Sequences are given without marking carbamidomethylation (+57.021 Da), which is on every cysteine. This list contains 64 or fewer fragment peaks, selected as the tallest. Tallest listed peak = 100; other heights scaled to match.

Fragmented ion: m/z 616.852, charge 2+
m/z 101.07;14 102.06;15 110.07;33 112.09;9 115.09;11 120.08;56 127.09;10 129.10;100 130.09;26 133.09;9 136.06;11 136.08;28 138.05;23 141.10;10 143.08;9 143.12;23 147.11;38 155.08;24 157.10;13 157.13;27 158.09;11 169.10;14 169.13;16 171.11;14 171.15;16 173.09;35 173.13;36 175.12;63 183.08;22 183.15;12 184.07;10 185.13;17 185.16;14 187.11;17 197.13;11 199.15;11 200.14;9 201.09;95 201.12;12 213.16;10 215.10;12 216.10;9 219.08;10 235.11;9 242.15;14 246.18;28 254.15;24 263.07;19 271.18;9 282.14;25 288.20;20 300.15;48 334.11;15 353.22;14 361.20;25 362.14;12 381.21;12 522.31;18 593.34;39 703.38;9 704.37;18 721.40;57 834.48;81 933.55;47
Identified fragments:
| m/z | ion |
|---|---|
| 175.12 | y1 |
| 288.20 | y2 |
| 522.31 | y4 |
| 593.34 | y5 |
| 721.40 | y6 |
| 361.20 | y6++ |
| 834.48 | y7 |
| 933.55 | y8 |
| 201.09 | b2 |
| 300.15 | b3 |
| 158.09 | y1-NH3 |
| 271.18 | y2-NH3 |
| 703.38 | y6-H2O |
| 704.37 | y6-NH3 |
| 183.08 | b2-H2O |
| 282.14 | b3-H2O |
| 381.21 | b4-H2O |
| 102.06 | a1 |
| 173.09 | a2 |
| 143.12 | AV-CO internal |
| 171.11 | AV internal |
| 171.15 | VV-CO internal |
| 185.16 | VL-CO internal |
| 199.15 | VV internal |
| 213.16 | VL internal |
| 235.11 | SF internal |
| 242.15 | LQ internal |
| 101.07 | imm. Q |
| 112.09 | imm. R-NH3 |
| 120.08 | imm. F |
First choice: EAVVLQASFLR
Match probability: 99%
PTMs: none
Calculated mass: 1231.6925 Da
Share of listed intensity explained: 56%
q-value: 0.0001
Neutral mass: 1231.689 Da
Residues whose order the peaks leave open: E1-A2, S8-F9

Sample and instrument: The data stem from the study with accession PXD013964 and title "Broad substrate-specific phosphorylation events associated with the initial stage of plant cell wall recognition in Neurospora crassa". Origin (species): Neurospora crassa. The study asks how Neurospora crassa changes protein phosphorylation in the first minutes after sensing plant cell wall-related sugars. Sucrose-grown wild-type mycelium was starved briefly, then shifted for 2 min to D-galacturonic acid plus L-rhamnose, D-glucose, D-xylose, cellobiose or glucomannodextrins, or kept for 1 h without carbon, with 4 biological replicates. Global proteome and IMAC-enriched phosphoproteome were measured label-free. Cleaved with trypsin. Acquisition was done on Q Exactive.